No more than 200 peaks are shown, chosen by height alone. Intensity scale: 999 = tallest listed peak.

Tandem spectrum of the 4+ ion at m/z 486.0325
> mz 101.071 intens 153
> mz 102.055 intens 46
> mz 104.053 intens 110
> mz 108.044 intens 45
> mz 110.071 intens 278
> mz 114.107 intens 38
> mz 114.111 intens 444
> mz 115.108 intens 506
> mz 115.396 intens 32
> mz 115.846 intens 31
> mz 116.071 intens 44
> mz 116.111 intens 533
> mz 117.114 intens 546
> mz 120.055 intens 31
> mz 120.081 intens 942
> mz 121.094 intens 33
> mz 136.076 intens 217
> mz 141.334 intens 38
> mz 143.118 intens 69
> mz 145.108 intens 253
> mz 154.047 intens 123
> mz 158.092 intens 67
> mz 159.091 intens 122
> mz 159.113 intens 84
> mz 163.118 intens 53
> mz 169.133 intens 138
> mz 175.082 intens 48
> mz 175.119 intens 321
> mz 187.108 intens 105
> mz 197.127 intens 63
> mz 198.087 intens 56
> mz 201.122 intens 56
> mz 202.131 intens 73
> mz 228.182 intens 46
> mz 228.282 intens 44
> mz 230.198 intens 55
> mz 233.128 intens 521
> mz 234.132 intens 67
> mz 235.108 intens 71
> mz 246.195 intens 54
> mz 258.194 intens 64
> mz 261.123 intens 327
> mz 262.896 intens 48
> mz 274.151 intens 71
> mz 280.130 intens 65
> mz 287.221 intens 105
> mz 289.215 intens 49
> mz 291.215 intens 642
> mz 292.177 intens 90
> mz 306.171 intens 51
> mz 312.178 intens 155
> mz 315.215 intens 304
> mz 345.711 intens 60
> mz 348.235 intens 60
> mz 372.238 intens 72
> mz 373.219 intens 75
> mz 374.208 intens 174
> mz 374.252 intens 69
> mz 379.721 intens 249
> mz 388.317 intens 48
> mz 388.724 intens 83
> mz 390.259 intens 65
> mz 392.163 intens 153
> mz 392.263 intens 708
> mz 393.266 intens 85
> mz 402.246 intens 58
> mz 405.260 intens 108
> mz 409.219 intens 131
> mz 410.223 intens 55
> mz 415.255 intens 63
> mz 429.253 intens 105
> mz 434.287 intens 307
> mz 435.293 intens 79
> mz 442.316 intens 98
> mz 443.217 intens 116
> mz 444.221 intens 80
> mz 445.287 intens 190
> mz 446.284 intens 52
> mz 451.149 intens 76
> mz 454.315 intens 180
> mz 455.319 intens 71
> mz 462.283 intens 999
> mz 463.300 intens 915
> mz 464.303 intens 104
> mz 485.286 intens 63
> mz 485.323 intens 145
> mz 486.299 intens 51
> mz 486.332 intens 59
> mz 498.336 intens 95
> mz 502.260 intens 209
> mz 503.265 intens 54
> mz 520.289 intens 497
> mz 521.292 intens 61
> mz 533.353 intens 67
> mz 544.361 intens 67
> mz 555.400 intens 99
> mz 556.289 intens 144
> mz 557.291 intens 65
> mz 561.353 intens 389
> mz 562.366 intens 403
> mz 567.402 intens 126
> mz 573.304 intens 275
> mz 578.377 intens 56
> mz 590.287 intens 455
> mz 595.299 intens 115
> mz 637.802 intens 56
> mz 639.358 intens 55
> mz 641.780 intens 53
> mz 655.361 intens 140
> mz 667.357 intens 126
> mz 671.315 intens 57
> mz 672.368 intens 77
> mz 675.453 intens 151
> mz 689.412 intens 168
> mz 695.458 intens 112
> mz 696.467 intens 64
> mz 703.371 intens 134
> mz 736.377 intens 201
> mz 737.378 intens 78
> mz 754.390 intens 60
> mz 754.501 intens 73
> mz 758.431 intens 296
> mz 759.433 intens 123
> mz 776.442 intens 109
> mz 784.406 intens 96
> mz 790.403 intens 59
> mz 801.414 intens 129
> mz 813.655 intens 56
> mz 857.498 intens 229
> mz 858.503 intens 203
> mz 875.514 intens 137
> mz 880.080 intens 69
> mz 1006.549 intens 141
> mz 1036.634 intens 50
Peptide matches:
  (itraq4)-GIFVQSVMPYLVATK(itraq4) [99%]
Modified residues: an iTRAQ 4-plex tag on the N-terminus and an iTRAQ 4-plex tag on K15 | Molecular formula: C86[13C]6H149N19[15N]2O22S | Monoisotopic mass: 1940.1049 Da | Precursor error: -2.0 ppm | Matched intensity: 58% | Cleavages seen: 13 of 14 | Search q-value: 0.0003 | Protein's organism: Mus musculus | Neutral mass: 1940.101 Da | Residues the ladder does not order: P9-Y10
Assignments:
mz,ion
291.215,y1
392.263,y2
463.300,y3
562.366,y4
675.453,y5
202.131,b1
315.215,b2
462.283,b3
561.353,b4
689.412,b5
776.442,b6
875.514,b7
1006.549,b8
374.252,y2-H2O
445.287,y3-H2O
544.361,y4-H2O
758.431,b6-H2O
857.498,b7-H2O
287.221,a2
434.287,a3
533.353,a4
159.113,int SV-CO
187.108,int SV
233.128,int PY-CO
261.123,int PY
374.208,int PYL
392.163,int MPY
101.071,immonium Q
104.053,immonium M
120.081,immonium F
136.076,immonium Y
145.108,tag ion
114.107,reporter
114.111,reporter
115.108,reporter
116.111,reporter
117.114,reporter
234.132,int PY-CO M+1
393.266,y2 M+1
435.293,a3 M+1
464.303,y3 M+1
759.433,b6-H2O M+1
858.503,b7-H2O M+1

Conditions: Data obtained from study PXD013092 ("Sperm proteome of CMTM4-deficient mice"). The sample is from Mus musculus. Proteolysis: trypsin. MS/MS acquired on Q Exactive.